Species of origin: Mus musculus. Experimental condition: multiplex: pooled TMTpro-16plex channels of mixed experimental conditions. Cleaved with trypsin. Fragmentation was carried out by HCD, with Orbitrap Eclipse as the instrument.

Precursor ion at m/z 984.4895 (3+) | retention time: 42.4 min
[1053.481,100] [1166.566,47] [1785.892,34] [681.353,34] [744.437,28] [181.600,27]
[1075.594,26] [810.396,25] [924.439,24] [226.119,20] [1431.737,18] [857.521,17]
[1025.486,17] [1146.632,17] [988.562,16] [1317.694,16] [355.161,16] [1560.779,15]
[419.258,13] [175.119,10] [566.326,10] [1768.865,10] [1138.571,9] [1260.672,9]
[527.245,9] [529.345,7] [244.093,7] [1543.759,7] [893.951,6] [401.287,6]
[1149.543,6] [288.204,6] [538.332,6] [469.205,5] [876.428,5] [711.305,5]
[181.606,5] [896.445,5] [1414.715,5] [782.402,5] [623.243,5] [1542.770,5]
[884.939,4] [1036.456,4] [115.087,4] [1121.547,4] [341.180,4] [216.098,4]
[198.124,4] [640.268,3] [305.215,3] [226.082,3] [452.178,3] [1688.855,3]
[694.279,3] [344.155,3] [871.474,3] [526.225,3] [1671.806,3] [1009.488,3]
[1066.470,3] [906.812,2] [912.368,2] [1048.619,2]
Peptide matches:
1) [TMTpro]-NFDENEIPQENGNASMISQQIIR	near certain
Modifications: a TMTpro tag on the N-terminus; Elemental formula: C118[13C]7H200N34[15N]2O44S; Monoisotopic mass: 2950.4415 Da; Error: +1.7 ppm; Intensity explained: 86%; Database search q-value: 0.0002; Source protein: Vasculin (Gpbp1, Q6NXH3); Residues: 346-368; Observed mass: 2950.447 Da
Peak identities: 175.119 y1 | 198.124 internal PQ-CO | 216.098 internal SQ | 226.082 internal EN-H2O | 226.119 internal PQ | 244.093 internal EN | 288.204 y2 | 305.215 cleaved tag | 344.155 internal SQQ | 355.161 internal PQE | 401.287 y3 | 419.258 b1 | 469.205 internal PQEN | 526.225 internal PQENG | 529.345 y4 | 538.332 a2 | 566.326 b2 | 640.268 internal PQENGN | 681.353 b3 | 744.437 y6 | 782.402 a4 | 810.396 b4 | 857.521 y7 | 884.939 y16-NH3++ | 896.445 a5 | 924.439 b5 | 988.562 y8 | 1025.486 a6 | 1036.456 b6-NH3 | 1053.481 b6 | 1075.594 y9 | 1138.571 a7 | 1146.632 y10 | 1149.543 b7-NH3 | 1166.566 b7 | 1260.672 y11 | 1317.694 y12 | 1414.715 y13-NH3 | 1431.737 y13 | 1542.770 y14-H2O | 1543.759 y14-NH3 | 1560.779 y14 | 1671.806 y15-NH3 | 1768.865 y16-NH3 | 1785.892 y16